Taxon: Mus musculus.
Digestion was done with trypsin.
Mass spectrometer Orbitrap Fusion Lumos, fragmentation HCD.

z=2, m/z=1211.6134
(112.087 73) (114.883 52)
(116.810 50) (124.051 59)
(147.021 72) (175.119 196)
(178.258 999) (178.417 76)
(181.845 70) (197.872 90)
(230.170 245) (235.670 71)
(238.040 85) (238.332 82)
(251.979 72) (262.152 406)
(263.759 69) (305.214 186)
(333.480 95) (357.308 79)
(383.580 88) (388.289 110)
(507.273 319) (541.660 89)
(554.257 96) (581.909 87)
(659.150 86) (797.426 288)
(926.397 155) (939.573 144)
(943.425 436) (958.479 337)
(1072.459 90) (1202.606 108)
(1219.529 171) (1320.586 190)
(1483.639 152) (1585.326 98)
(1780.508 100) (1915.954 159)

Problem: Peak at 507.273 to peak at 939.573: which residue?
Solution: The gap equals 432.300 and corresponds to lysine (K) with a TMTpro tag, which has a residue mass of 432.302.

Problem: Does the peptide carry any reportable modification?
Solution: Yes, it has a TMTpro tag on the N-terminus and a TMTpro tag on K3.

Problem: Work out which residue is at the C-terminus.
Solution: Arginine, symbol R.

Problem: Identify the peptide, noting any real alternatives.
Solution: (tmtpro)-SDK(tmtpro)YTFENFQYESR
Match confidence: near certain, 99%
Not ruled out: -

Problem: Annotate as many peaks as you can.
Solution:
  943.43 y7
  262.15 y2
  958.48 y12++
  507.27 b2
  797.43 b8++
  175.12 y1
  1320.59 y10
  305.21 cleaved tag
  1219.53 y9
  1915.95 y12
  926.40 y7-NH3
  1483.64 y11
  939.57 b3
  1202.61 precursor-H2O++
  554.26 y4
  1072.46 y8
  112.09 immonium R-NH3

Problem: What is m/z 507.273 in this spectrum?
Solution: Peak at m/z 507.273, assigned b2: the first 2 residues (SD), charge 1+.

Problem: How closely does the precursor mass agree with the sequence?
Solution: A theoretical m/z of 1211.6122 puts the error at +1.0 ppm.

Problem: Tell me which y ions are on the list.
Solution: y1, y2, y4, y7, y8, y9, y10, y11 and y12.

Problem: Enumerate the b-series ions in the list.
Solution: b2, b3 and b8.